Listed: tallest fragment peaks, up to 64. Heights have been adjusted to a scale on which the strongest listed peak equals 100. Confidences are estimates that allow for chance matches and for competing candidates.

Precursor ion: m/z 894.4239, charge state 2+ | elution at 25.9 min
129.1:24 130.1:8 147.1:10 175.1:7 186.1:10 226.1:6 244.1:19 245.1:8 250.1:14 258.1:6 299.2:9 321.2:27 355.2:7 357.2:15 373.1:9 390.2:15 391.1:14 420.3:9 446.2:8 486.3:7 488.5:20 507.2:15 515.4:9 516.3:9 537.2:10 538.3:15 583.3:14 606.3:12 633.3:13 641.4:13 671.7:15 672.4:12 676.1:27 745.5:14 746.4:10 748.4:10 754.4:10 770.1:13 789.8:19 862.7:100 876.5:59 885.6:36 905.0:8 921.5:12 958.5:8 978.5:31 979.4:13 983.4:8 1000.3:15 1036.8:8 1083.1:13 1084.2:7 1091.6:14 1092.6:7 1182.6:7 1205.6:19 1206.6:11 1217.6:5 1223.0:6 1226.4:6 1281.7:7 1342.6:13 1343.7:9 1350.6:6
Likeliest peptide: ANLM[Oxidation]HNLGGEEVSVACK
Confidence in the match: confident, 99%
Precursor mass error: -0.5 ppm; Share of listed intensity explained: 41%; Backbone bonds with an ion: 13 of 16; From protein: Alpha-2-HS-glycoprotein (Ahsg, P29699); Protein's organism: Mus musculus; Order taken from the database: A1-N2, G9-E11
Identified fragments: y1 147.1 | y2 250.1 | y3 321.2 | y4 420.3 | y5 507.2 | y6 606.3 | y9 921.5 | y10 978.5 | y11 1091.6 | y12 1205.6 | y13 1342.6 | y14^2+ 745.5 | b2 186.1 | b3 299.2 | b4 446.2 | b5 583.3 | b11 1182.6 | b12 1281.7 | b12^2+ 641.4 | b15^2+ 770.1 | y1-H2O 129.1 | b13-H2O 1350.6 | precursor-H2O^2+ 885.6 | y10 isotope 979.4 | y11 isotope 1092.6 | y12 isotope 1206.6 | y13 isotope 1343.7

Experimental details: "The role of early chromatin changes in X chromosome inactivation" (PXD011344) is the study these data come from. The biological source of the sample is Mus musculus. Protease for the digest: trypsin. Precursors were fragmented using HCD; instrument: Orbitrap Fusion. Fragment tolerance: 0.5 m/z.